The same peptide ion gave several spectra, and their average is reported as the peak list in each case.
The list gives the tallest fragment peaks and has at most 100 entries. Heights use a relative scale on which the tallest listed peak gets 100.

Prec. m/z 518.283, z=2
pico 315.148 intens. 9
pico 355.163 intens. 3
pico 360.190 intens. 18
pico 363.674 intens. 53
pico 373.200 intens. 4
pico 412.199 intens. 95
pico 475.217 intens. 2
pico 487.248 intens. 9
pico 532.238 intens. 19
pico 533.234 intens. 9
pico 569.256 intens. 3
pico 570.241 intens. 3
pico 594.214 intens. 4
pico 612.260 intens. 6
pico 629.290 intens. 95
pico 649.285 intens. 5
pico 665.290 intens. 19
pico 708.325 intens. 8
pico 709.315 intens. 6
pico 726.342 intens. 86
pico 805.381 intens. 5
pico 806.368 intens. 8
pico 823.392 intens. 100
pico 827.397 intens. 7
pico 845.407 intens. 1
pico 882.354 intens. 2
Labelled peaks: y6++ at 315.148, y7-NH3++ at 355.163, y3+ at 360.190, y7++ at 363.674, y8++ at 412.199, y4+ at 475.217, y5+ at 532.238, y5+ isotope at 533.234, y6-NH3+ at 612.260, y6+ at 629.290, y7-H2O+ at 708.325, y7-NH3+ at 709.315, y7+ at 726.342, y8-H2O+ at 805.381, y8-NH3+ at 806.368, y8+ at 823.392
First choice: VIPPPGDGQR
Match probability: 99%
PTMs: none | Share of listed intensity explained: 90%

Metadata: The sample under study is from Zea mays. Fragmentation used: CID.